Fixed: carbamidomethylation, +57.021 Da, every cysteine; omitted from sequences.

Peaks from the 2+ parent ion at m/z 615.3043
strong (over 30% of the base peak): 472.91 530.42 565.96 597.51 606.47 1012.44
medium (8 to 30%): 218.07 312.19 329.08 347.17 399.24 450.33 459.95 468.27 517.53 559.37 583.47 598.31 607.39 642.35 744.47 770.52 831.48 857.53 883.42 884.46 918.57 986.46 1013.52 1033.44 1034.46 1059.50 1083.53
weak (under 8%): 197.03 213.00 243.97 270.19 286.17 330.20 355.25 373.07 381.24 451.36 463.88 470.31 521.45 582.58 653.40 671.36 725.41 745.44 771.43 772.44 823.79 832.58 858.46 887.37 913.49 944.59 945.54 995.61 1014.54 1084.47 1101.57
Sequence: none found
Measured neutral mass: 1228.594 Da

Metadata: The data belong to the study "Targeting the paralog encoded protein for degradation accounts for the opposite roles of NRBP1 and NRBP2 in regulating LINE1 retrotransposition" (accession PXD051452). The sample under study is from Homo sapiens. CHAPS lysis, anti-NRBP1/2 or IgG immunoprecipitation on Protein G Dynabeads, 4–12% Bis-Tris gel, in-gel trypsin digestion; nanoLC C18 on LTQ Orbitrap XL (TOP5) or Orbitrap Elite (TOP25), data-dependent acquisition. Sample conditions: strain: MCF-7; material: cells; extract: immunoprecipitate, in-gel trypsin digest. Protein digestion was performed with trypsin. Low-resolution MS/MS; allow 0.5 m/z on fragment masses.